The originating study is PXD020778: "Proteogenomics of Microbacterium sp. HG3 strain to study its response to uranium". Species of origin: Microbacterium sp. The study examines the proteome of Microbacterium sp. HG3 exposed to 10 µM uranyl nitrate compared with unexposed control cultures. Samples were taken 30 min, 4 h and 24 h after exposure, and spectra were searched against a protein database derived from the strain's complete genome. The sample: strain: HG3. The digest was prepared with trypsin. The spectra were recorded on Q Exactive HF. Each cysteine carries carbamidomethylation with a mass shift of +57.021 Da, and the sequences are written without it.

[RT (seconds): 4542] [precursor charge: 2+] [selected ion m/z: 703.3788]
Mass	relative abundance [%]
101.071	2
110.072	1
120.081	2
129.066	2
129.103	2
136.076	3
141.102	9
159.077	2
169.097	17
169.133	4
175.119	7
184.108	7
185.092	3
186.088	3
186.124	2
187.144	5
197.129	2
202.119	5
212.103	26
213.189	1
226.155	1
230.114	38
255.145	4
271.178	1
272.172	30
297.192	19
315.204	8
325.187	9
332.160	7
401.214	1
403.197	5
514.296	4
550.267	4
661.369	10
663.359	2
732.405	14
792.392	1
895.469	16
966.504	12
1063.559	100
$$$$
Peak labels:
175.119: y1
272.172: y2
401.214: y3
514.296: y4
661.369: y5
732.405: y6
895.469: y7
966.504: y8
1063.559: y9
129.066: b2
230.114: b3
255.145: y2-NH3
212.103: b3-H2O
325.187: b4-H2O
101.071: a2
202.119: a3
141.102: PA-CO internal
159.077: GT internal
169.097: PA internal
332.160: PAY internal
403.197: PAYA internal
550.267: PAYAF internal
120.081: F immonium
136.076: Y immonium
Matches: {"AGTLPAYAFIEPR": "99%"}
Calculated monoisotopic mass: 1404.7402 Da
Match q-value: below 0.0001
Precursor neutral mass: 1404.743 Da
Order taken from the database: A1-G2